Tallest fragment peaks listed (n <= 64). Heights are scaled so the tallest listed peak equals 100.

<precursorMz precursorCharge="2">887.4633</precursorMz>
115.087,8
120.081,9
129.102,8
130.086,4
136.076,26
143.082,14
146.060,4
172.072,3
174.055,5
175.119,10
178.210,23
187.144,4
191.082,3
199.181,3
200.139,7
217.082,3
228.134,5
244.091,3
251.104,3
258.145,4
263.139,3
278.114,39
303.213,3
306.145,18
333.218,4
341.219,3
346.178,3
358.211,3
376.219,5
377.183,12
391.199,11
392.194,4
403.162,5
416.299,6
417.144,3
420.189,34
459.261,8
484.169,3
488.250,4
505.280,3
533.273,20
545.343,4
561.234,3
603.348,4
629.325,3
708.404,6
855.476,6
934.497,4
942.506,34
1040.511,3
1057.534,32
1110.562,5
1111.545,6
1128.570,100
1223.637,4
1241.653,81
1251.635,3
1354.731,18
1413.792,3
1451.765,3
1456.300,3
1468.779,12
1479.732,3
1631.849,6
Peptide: [+42.0106]-VYN[+0.9840]LIADSFYELKR (50%) or [+42.0106]-VYNLIADSFYELKR via the M+1 peak (40%)
The extra dalton could be deamidation or an isotope peak.
Precursor neutral mass: 1772.912 Da
Explained peaks (best match):
115.087,8 "?"
120.081,9 "immonium F"
129.102,8 "?"
130.086,4 "?"
136.076,26 "immonium Y"
143.082,14 "?"
146.060,4 "?"
172.072,3 "?"
174.055,5 "?"
175.119,10 "y1+"
178.210,23 "?"
187.144,4 "?"
191.082,3 "?"
199.181,3 "?"
200.139,7 "?"
217.082,3 "?"
228.134,5 "?"
244.091,3 "?"
251.104,3 "?"
258.145,4 "?"
263.139,3 "?"
278.114,39 "?"
303.213,3 "y2+"
306.145,18 "?"
333.218,4 "?"
341.219,3 "?"
346.178,3 "?"
358.211,3 "?"
376.219,5 "?"
377.183,12 "?"
391.199,11 "?"
392.194,4 "?"
403.162,5 "?"
416.299,6 "y3+"
417.144,3 "?"
420.189,34 "?"
459.261,8 "?"
484.169,3 "?"
488.250,4 "?"
505.280,3 "?"
533.273,20 "?"
545.343,4 "y4+"
561.234,3 "?"
603.348,4 "?"
629.325,3 "b5-NH3+"
708.404,6 "y5+"
855.476,6 "y6+"
934.497,4 "?"
942.506,34 "y7+"
1040.511,3 "y8-NH3+"
1057.534,32 "y8+"
1110.562,5 "y9-H2O+"
1111.545,6 "y9-NH3+"
1128.570,100 "y9+"
1223.637,4 "y10-H2O+"
1241.653,81 "y10+"
1251.635,3 "?"
1354.731,18 "y11+"
1413.792,3 "?"
1451.765,3 "y12-H2O+"
1456.300,3 "?"
1468.779,12 "?"
1479.732,3 "?"
1631.849,6 "?"

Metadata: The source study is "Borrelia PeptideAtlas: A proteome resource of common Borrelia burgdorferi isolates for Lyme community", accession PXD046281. The specimen is from Borreliella burgdorferi. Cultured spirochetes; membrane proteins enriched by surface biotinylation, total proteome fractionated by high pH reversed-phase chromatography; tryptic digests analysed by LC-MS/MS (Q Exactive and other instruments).